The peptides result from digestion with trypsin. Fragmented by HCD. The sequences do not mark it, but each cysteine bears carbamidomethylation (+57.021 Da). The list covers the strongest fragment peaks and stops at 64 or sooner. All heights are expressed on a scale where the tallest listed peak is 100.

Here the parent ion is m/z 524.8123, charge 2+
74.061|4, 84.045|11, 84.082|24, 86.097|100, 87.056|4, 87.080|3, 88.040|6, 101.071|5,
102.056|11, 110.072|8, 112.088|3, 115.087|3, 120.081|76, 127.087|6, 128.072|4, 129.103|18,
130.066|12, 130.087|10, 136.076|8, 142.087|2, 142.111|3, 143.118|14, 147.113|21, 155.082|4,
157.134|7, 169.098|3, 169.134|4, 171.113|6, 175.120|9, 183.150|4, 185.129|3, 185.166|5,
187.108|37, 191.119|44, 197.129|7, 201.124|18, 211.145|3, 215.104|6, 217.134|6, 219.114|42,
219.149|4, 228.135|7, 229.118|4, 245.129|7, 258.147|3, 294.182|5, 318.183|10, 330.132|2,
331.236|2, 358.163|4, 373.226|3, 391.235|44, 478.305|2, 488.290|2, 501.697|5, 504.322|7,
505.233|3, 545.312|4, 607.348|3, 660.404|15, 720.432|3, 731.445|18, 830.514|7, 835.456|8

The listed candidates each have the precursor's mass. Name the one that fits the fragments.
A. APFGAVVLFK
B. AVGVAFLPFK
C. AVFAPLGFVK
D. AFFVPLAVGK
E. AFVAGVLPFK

The answer is E, AFVAGVLPFK.

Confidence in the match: 99%
Interpreted peaks: 147.113 = y1; 294.182 = y2; 391.235 = y3; 504.322 = y4; 660.404 = y6; 731.445 = y7; 830.514 = y8; 219.114 = b2; 318.183 = b3; 545.312 = b6; 129.103 = y1-H2O; 130.087 = y1-NH3; 373.226 = y3-H2O; 191.119 = a2; 143.118 = VA-CO internal; 171.113 = VA internal; 183.150 = LP-CO internal; 211.145 = LP internal; 217.134 = PF-CO internal; 228.135 = VAG internal; 245.129 = PF internal; 84.082 = imm K-NH3; 86.097 = imm L/I; 120.081 = imm F
Probable co-eluting peptide: DVDLEFLAK, 2+, precursor 525.28. Ions: 215.104 = b2; 330.132 = b3; 331.236 = y3; 478.305 = y4; 607.348 = y5; 720.432 = y6; 835.456 = y7